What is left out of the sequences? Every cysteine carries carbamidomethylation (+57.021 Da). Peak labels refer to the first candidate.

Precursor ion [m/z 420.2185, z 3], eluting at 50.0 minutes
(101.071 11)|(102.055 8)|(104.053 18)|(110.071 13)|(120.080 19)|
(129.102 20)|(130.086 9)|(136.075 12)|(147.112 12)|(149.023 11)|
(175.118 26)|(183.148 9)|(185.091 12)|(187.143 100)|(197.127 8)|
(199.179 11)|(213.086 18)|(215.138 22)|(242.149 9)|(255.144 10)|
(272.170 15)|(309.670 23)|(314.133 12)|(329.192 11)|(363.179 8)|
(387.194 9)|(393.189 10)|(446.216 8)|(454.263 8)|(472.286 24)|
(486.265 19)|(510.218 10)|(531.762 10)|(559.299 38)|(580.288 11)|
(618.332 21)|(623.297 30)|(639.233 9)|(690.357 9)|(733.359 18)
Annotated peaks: y1+ = 147.112; y4+ = 618.332; y4++ = 309.670; y5+ = 733.359; y8++ = 531.762; y9++ = 580.288; y9+++ = 387.194; b2+ = 197.127; y1-H2O+ = 129.102; y1-NH3+ = 130.086; b6-H2O+ = 623.297; internal PDT = 314.133; imm(E) = 102.055
Sequences that fit:
1. VPDTIDWREK (prob. 0.99)
Precursor neutral mass: 1257.634 Da

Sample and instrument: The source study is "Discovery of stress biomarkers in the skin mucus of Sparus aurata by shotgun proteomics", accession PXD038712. Taxonomy: Sparus aurata. Recorded for this sample: material: skin mucus; treatment: hypoxia. Digestion: trypsin. For these measurements the instrument was Q Exactive.